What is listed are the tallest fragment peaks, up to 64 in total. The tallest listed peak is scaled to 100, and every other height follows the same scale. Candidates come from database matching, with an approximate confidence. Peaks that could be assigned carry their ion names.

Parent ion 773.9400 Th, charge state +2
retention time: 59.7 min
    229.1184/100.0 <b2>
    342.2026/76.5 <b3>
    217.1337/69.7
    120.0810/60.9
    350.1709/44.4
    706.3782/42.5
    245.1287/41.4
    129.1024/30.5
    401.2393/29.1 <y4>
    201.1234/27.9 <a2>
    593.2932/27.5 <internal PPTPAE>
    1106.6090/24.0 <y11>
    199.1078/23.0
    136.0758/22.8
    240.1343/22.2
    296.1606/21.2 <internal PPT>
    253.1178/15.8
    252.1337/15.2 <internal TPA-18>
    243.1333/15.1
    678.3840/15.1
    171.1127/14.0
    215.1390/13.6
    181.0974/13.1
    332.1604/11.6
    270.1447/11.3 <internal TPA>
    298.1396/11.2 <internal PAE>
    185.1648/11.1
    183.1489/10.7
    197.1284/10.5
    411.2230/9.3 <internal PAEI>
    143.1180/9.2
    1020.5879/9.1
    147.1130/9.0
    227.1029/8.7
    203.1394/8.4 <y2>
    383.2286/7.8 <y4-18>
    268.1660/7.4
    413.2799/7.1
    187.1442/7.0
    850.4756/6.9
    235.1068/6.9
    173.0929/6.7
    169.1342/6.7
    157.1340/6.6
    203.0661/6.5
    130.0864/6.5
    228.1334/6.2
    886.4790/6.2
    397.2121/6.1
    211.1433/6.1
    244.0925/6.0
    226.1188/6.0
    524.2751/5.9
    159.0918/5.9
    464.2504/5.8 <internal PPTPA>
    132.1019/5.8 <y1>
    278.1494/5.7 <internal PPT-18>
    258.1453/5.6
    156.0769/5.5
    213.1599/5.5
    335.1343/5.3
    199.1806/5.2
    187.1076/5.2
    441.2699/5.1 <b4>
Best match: VELVPPTPAEIPTAI
Chance of being right: 80%
Neutral mass: 1545.865 Da

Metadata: The sample under study is from Mus musculus. Experimental condition: material: kidney mitochondrial membranes; genotype: Ndufs4 knockout (-/-); health: Leigh syndrome model; time: age 4-5 weeks. Digested with trypsin. For these measurements the instrument was Q Exactive HF and fragmentation was done by HCD.